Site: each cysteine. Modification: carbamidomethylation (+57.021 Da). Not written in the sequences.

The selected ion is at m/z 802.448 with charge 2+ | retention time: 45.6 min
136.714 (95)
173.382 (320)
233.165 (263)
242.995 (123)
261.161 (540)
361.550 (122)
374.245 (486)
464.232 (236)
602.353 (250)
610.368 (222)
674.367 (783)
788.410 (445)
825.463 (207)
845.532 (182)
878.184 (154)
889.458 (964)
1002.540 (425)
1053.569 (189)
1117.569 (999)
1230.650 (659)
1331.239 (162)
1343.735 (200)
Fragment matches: a2 (233.165), b2 (261.161), b3 (374.245), y4 (464.232), b5 (602.353), y6-CH4SO (610.368), y6 (674.367), y7 (788.410), y8-CH4SO (825.463), y8 (889.458), y9 (1002.540), y10-CH4SO (1053.569), y10 (1117.569), y11 (1230.650), y12 (1343.735)
Ranked matches:
1. FLLLDLTNPLAAM[Oxidation]R, probability 99%
Modifications: oxidation on M13
Calculated mass: 1602.8803 Da
Share of listed intensity explained: 86%
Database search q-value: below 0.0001
Observed mass: 1602.881 Da
Stretches of unproven order: F1-L2, P9-L10, A11-R14

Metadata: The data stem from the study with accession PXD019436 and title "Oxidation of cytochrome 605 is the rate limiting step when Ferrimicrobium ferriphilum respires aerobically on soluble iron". The specimen is from Ferrimicrobium acidiphilum DSM 19497. Sample details: strain: DSM 19497; material: cells. Peptides were generated by digestion with trypsin. Fragment spectra were generated by HCD and measured on Orbitrap Fusion.